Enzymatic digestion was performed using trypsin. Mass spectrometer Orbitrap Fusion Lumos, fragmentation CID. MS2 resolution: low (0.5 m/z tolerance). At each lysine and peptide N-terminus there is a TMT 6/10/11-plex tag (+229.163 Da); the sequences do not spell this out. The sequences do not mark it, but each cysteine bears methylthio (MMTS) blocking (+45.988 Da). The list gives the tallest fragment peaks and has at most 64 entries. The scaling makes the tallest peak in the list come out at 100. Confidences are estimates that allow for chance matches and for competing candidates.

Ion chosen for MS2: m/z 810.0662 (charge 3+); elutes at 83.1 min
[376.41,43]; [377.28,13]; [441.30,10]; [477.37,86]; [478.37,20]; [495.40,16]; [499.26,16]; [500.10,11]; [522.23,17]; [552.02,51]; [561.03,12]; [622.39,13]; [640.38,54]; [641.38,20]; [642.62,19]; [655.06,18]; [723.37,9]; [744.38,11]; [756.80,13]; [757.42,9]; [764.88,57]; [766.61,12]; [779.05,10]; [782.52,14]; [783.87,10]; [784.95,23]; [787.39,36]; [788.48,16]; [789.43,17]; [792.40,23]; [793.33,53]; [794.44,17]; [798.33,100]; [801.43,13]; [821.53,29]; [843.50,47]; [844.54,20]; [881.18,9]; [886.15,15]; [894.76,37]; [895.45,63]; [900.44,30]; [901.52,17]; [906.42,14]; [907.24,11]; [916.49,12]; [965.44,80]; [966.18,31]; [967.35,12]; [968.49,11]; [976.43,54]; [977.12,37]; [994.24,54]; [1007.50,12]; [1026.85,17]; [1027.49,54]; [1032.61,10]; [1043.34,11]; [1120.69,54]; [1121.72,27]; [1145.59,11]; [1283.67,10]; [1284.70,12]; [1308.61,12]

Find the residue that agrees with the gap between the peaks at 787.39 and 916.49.
The match is glutamate (E): gap 129.10, residue mass 129.04.

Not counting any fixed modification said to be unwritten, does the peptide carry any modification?
No, nothing to report.

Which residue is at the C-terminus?
Lysine, written K.

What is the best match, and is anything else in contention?
- VCPTTETIYNDEFYTK (99%)

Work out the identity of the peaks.
y1: 376.41
y1+i: 377.28
y2: 477.37
b8-H2O^2: 552.02
b8^2: 561.03
y3-H2O: 622.39
y3: 640.38
y3+i: 641.38
y8^2: 655.06
b11^2: 756.80
y4: 787.39
y4+i: 788.48
b12^2: 821.53
b13-H2O^2: 886.15
b13^2: 894.76
b6: 906.42
b6+i: 907.24
y5: 916.49
b14^2 or y14^2: 976.43
b7: 1007.50
b8: 1120.69
b8+i: 1121.72
y7: 1145.59
b9: 1283.67
y8: 1308.61

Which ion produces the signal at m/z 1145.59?
The peak at m/z 1145.59 is y7: the last 7 residues (NDEFYTK), charge 1+.